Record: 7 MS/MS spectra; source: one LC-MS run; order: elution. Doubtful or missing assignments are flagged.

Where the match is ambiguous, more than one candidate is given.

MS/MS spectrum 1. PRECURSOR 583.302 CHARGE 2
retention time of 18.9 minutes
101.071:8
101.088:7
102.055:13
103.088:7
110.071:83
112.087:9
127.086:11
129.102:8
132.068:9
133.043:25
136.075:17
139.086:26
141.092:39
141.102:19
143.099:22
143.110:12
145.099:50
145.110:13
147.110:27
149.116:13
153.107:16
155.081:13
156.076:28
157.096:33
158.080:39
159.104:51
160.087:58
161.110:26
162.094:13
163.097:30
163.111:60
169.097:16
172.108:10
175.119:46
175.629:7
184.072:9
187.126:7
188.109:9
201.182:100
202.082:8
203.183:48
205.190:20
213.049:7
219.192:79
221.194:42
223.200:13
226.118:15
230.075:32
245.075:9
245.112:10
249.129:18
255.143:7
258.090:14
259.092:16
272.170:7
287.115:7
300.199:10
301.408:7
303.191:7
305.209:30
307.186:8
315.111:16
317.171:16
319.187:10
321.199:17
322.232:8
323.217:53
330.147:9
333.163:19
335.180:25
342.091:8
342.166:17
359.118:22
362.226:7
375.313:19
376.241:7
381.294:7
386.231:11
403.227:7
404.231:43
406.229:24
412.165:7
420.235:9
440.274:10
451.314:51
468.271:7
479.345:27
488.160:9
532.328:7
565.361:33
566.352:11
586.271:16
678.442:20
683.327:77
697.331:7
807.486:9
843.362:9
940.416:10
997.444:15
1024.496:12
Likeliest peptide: NDEELNK(itraq8)
ID confidence: 0.65
Measured neutral mass: 1164.589 Da
Peak labels: 102.055 is imm(E), 202.082 is a2+, 213.049 is b2-NH3+, 230.075 is b2+, 305.209 is cleaved tag, 342.091 is b3-NH3+, 359.118 is b3+, 451.314 is y1+, 488.160 is b4+, 565.361 is y2+, 678.442 is y3+, 807.486 is y4+

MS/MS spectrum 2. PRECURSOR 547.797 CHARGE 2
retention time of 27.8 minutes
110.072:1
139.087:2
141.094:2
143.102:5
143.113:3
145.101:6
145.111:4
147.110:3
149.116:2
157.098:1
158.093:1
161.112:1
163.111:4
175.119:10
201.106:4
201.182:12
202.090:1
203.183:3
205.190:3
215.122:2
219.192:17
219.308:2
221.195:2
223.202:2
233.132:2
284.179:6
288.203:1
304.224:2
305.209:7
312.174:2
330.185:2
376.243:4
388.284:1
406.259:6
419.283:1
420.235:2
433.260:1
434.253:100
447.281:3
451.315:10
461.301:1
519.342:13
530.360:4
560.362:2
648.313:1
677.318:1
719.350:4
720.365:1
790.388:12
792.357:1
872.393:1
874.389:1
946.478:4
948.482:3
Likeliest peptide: (itraq8)-AALMNDR
ID confidence: 0.45
Measured neutral mass: 1093.579 Da
Peak labels: 158.093 is y1-NH3+, 175.119 is y1+, 305.209 is cleaved tag, 376.243 is b1+, 419.283 is a2+, 447.281 is b2+, 560.362 is b3+, 648.313 is y5+, 719.350 is y6+

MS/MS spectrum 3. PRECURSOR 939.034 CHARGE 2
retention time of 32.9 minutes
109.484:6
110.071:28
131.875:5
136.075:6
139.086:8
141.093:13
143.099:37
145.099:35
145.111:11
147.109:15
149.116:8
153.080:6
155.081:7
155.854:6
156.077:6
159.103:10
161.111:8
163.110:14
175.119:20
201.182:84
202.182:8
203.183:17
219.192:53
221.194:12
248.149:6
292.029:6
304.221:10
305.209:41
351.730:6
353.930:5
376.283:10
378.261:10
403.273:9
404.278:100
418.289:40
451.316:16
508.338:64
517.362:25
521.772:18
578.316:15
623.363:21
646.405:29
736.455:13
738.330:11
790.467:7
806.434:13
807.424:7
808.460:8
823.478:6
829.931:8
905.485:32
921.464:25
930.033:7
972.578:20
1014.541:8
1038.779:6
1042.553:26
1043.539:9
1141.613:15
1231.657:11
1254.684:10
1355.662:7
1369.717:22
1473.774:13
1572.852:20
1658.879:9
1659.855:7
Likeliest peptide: (itraq8)-VIESGDHVIN(deam)GK(itraq8)
ID confidence: 0.99
Matched intensity: 46% | Protein: RNA recognition motif (RRM) (C7M84_016437, A0A3R7LX65) | Protein positions: 114-125 | Taxon: Penaeus vannamei | Measured neutral mass: 1876.053 Da
Peak labels: 110.071 is imm(H), 305.209 is cleaved tag, 376.283 is a1+, 404.278 is b1+, 451.316 is y1+, 508.338 is y2+, 517.362 is b2+, 521.772 is b7++, 623.363 is y3+, 646.405 is b3+, 736.455 is y4+, 790.467 is b5+, 905.485 is b6+, 930.033 is precursor-H2O++, 972.578 is y6+, 1014.541 is a7+, 1042.553 is b7+, 1141.613 is b8+, 1231.657 is y9+, 1254.684 is b9+, 1369.717 is b10+, 1473.774 is y11+

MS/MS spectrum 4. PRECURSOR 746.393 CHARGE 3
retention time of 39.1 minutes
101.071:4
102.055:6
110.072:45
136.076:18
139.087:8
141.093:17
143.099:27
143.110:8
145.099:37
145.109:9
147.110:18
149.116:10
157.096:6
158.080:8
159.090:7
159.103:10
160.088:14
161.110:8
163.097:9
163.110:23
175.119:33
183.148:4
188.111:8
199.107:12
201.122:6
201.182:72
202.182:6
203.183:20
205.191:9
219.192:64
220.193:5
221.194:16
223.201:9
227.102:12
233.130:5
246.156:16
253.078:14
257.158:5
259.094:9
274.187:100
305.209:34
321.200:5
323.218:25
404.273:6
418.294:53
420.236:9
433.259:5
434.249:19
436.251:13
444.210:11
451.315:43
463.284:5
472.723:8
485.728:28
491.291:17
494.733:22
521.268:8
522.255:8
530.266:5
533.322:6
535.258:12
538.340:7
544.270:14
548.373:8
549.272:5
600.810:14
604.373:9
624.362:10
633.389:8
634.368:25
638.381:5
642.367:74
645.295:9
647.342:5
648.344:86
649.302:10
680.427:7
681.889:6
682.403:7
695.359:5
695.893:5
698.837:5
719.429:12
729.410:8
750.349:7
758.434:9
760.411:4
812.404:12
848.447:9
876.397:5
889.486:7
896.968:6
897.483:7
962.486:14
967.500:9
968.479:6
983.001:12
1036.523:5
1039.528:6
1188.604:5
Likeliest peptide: (itraq8)-DNDTHTVLFMGSYK(itraq8) at M+1
ID confidence: 0.99
Matched intensity: 19% | Measured neutral mass: 2236.157 Da (M+1 peak)
Peak labels: 110.072 is imm(H), 136.076 is imm(Y), 305.209 is cleaved tag, 420.236 is b1+, 444.210 is b5++, 451.315 is y1+, 485.728 is b6-H2O++, 494.733 is b6++, 535.258 is b7-H2O++, 544.270 is b7++, 600.810 is b8++, 649.302 is b3+, 750.349 is b4+, 758.434 is y4+, 889.486 is y5+, 1036.523 is y6+

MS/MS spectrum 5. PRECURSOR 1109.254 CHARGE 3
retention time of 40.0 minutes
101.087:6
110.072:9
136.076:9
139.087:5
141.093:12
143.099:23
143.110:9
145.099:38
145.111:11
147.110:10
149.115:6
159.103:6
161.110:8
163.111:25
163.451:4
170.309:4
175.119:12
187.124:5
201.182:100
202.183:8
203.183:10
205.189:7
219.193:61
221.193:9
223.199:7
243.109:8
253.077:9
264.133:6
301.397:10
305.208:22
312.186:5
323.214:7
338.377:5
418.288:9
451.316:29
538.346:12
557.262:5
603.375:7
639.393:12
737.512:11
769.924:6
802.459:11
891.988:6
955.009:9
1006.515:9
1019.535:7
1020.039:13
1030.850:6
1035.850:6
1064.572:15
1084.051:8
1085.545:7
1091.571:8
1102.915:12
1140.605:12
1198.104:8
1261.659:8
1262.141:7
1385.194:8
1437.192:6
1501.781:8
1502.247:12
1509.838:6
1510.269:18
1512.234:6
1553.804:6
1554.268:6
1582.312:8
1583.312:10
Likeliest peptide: (itraq8)-K(itraq8)NAESERDELQEELNQYTSK(itraq8) at M+2
ID confidence: 0.55
Could also be: (itraq8)-K(itraq8)NAESERDELQEELN(deam)QYTSK(itraq8) at M+1 [0.35]
Protein: Putative myosin heavy chain, non-muscle-like (C7M84_023302, A0A3R7MQU7) | Protein positions: 1233-1252 | Taxon: Penaeus vannamei | Measured neutral mass: 3324.740 Da (M+2 peak)
Peak labels (top candidate): 136.076 is imm(Y), 451.316 is y1+, 538.346 is y2+, 639.393 is y3+, 737.512 is b1+, 769.924 is b8++, 802.459 is y4+, 955.009 is b11++, 1019.535 is b12++, 1020.039 is y14-H2O++, 1084.051 is b13++, 1102.915 is precursor-NH3+++, 1140.605 is b14++, 1261.659 is b16++, 1385.194 is b18-NH3++

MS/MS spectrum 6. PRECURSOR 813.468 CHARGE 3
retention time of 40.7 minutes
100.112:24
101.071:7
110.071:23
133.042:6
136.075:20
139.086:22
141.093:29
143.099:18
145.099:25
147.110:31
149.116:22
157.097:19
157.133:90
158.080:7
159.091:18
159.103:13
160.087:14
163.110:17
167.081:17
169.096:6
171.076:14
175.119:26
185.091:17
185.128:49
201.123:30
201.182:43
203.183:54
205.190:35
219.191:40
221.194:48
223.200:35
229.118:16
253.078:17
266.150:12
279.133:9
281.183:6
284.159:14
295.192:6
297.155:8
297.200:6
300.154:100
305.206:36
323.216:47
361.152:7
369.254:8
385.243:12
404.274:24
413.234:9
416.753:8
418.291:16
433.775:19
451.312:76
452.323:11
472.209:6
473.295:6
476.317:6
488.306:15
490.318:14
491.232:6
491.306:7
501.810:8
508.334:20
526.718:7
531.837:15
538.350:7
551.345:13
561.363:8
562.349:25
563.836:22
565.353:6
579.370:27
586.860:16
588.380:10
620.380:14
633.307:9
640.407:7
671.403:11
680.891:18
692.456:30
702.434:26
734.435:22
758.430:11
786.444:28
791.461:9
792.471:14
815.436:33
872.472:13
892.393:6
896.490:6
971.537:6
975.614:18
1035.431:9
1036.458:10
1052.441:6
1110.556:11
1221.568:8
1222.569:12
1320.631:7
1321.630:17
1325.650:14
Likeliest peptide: (itraq8)-K(itraq8)EIM(ox)LLDVNSYGK(itraq8)
ID confidence: 0.90
Matched intensity: 14% | Protein: Gamma-interferon-inducible lysosomal thiol reductase (C7M84_018780, A0A423SGN1) | Protein positions: 55-67 | Taxon: Penaeus vannamei | Measured neutral mass: 2437.382 Da | Specificity: one end was not made by the enzyme
Peak labels: 136.075 is imm(Y), 369.254 is b1++, 433.775 is b2++, 451.312 is y1+, 490.318 is b3++, 491.306 is y2-NH3+, 508.334 is y2+, 563.836 is b4++, 620.380 is b5++, 671.403 is y3+, 734.435 is b7++, 758.430 is y4+, 872.472 is y5+, 971.537 is y6+

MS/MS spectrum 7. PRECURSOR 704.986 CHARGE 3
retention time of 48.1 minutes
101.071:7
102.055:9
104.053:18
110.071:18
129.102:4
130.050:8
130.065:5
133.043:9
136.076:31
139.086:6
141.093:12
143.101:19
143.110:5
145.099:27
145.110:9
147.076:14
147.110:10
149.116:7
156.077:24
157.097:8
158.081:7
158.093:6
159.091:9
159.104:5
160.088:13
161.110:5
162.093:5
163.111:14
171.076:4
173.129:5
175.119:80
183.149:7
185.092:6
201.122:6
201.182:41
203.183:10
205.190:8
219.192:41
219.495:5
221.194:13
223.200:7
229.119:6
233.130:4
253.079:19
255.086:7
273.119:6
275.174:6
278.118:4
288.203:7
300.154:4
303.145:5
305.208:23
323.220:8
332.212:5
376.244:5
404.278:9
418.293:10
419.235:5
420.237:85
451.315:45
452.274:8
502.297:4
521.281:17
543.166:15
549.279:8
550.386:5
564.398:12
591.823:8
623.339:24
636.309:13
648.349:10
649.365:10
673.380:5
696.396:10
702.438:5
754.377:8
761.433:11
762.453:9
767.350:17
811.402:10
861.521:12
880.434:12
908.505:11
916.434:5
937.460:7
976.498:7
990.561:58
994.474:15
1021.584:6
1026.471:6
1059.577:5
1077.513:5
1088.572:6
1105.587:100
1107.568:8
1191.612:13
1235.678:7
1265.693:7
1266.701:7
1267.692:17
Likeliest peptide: (itraq8)-FGNMGC(cam)M(ox)GGLMDQAFR at M+1
ID confidence: 0.98
Matched intensity: 19% | Measured neutral mass: 2111.936 Da (M+1 peak)
Peak labels: 101.071 is imm(Q), 104.053 is imm(M), 133.043 is imm(C(cam)), 158.093 is y1-NH3+, 175.119 is y1+, 452.274 is b1+, 521.281 is y4+, 623.339 is b3+, 636.309 is y5+, 754.377 is b4+, 767.350 is y6+, 811.402 is b5+, 880.434 is y7+, 937.460 is y8+, 994.474 is y9+, 1077.513 is y10-CH4SO+

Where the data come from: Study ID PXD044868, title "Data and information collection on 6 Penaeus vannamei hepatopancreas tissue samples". The sample was sourced from Penaeus vannamei. Recorded for this sample: material: hepatopancreas; treatment: white spot syndrome virus infection; time: 12 h post infection. Digest: trypsin. The experiment used Q Exactive HF as its mass spectrometer.